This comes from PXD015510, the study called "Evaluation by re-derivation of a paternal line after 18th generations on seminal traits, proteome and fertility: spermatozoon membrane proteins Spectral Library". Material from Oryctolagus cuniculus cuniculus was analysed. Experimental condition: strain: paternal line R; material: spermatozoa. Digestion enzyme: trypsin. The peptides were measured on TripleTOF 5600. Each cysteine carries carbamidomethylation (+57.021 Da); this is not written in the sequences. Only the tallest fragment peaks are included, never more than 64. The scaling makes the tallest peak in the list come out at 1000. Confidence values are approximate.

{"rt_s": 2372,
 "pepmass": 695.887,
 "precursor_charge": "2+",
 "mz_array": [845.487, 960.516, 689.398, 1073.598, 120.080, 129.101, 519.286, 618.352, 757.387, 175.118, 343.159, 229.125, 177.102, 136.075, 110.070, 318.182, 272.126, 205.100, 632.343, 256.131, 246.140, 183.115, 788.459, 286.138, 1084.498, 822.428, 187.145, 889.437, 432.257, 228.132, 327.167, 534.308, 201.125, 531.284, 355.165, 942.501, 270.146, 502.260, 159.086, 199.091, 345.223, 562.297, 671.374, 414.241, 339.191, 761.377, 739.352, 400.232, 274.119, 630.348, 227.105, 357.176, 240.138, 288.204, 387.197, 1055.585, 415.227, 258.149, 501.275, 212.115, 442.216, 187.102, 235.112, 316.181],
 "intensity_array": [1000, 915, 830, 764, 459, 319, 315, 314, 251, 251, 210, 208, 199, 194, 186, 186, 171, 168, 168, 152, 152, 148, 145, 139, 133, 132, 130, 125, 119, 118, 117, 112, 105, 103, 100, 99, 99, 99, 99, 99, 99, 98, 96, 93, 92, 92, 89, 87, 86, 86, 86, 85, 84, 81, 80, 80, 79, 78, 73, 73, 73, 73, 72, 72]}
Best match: GFILDGVAVSSVAR - 99%
Chemical formula: C62H103N17O19; Backbone bonds with an ion: 11 of 13; Protein: Sperm microtubule associated protein 1 (SPMAP1, G1TPE9); Taxon: Oryctolagus cuniculus; Precursor neutral mass: 1389.759 Da
Annotated peaks: {"imm(F)": 120.080, "y1": 175.118, "a2": 177.102, "b2": 205.100, "internal GVA": 228.132, "internal DGV": 272.126, "internal LDG": 286.138, "b3": 318.182, "internal DGVA": 343.159, "y3": 345.223, "y4-H2O": 414.241, "y4-NH3": 415.227, "y4": 432.257, "y5-H2O": 501.275, "y5-NH3": 502.260, "y5": 519.286, "y6": 618.352, "y7-H2O": 671.374, "y7": 689.398, "y8": 788.459, "y9": 845.487, "y10-H2O": 942.501, "y10": 960.516, "y11-H2O": 1055.585, "y11": 1073.598}